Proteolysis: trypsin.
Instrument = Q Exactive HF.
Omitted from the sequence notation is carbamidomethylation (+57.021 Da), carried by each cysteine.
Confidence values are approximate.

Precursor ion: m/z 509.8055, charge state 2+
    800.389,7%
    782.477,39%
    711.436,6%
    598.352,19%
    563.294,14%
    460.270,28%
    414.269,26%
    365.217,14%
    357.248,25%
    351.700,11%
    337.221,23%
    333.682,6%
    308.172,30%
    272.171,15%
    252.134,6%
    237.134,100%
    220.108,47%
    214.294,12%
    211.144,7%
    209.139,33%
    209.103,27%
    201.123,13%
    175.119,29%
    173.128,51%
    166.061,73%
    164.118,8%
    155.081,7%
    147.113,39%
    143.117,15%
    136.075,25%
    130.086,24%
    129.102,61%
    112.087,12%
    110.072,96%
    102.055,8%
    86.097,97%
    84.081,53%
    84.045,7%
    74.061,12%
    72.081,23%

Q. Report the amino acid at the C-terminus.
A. Lysine, K.

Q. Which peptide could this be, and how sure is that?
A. VHAISPGPLK 99%

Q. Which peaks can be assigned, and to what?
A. 72.08 [immonium V] | 84.08 [immonium K-NH3] | 86.10 [immonium L/I] | 110.07 [immonium H] | 129.10 [y(1)-H2O] | 130.09 [y(1)-NH3] | 147.11 [y(1)] | 155.08 [int. PG] | 173.13 [int. IS-CO] | 201.12 [int. IS] | 209.10 [int. HA] | 209.14 [a(2)] | 211.14 [int. PL] | 237.13 [b(2)] | 252.13 [int. PGP] | 308.17 [b(3)] | 357.25 [y(3)] | 365.22 [int. PGPL] | 414.27 [y(4)] | 460.27 [y(9)++] | 598.35 [y(6)] | 711.44 [y(7)] | 782.48 [y(8)]

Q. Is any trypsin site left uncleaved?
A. No missed sites.

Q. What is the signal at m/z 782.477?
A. m/z 782.477: y(8), the last 8 residues (AISPGPLK), charge 1+.

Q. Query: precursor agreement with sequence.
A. Expected m/z 509.8058; deviation -0.7 ppm.

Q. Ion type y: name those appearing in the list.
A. y1, y3, y4, y6, y7, y8 and y9.